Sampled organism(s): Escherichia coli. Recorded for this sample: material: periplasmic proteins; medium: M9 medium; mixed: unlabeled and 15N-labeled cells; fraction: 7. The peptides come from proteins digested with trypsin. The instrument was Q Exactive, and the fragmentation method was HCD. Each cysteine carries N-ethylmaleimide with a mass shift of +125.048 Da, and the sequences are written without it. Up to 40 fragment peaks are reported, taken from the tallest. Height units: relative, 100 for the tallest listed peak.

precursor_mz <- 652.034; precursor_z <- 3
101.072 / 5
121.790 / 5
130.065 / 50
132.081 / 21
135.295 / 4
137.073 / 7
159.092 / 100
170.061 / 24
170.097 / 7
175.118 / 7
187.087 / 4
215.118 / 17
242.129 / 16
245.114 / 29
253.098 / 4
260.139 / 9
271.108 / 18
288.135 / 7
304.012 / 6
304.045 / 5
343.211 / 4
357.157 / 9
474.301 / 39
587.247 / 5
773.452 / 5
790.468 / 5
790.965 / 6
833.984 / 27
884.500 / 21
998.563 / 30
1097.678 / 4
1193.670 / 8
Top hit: WTSAQLLRPQALDLVSR - 0.90
Molecular formula: C87H144N26O25; Theoretical neutral mass: 1953.0796 Da; Intensity explained: 54%; Species: Escherichia coli; Observed mass: 1953.080 Da
Matched peaks: 175.118 y1 | 474.301 y4 | 773.452 y7 | 998.563 y9 | 790.468 y14^2 | 833.984 y15^2 | 884.500 y16^2 | 288.135 b2 | 343.211 y3-18 | 357.157 b3-18 | 260.139 a2 | 101.072 imm. Q | 159.092 imm. W | 790.965 y14^2 iso1